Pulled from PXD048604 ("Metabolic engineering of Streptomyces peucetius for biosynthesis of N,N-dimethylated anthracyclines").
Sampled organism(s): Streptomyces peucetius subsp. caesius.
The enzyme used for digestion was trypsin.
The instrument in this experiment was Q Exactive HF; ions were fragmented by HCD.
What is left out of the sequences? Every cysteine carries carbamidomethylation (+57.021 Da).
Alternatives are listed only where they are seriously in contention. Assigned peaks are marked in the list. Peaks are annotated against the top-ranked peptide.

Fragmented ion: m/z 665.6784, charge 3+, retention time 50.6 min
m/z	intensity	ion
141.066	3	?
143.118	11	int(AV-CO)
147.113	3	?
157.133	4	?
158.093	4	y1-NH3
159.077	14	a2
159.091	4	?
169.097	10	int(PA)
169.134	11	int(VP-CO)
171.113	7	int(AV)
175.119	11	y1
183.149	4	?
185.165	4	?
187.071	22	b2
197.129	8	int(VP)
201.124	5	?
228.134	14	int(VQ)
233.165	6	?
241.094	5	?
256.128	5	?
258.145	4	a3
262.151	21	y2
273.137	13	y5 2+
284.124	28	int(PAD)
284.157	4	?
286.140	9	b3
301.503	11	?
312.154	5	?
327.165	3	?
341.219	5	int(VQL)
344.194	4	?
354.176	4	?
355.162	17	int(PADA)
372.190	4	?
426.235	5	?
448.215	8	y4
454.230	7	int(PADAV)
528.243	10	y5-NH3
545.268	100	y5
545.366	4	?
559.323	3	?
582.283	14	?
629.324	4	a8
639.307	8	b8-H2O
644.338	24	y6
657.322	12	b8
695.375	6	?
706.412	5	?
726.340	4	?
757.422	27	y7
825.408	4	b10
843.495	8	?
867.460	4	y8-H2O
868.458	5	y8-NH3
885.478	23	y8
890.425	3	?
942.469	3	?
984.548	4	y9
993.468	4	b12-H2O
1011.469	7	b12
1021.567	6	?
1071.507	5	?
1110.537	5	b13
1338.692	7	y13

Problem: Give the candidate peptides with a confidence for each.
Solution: DAVGGSGLPADAVQLVPGESR (0.99)

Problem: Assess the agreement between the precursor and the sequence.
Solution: Referenced to the computed m/z of 665.6762, the error is +3.2 ppm.

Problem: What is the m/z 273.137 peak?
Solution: The peak at m/z 273.137 belongs to y5 2+, i.e. the last 5 residues (PGESR), charge 2+.

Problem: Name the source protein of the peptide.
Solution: Gamma-glutamyl phosphate reductase (proA, A0ABY6I536), residues 175 to 195.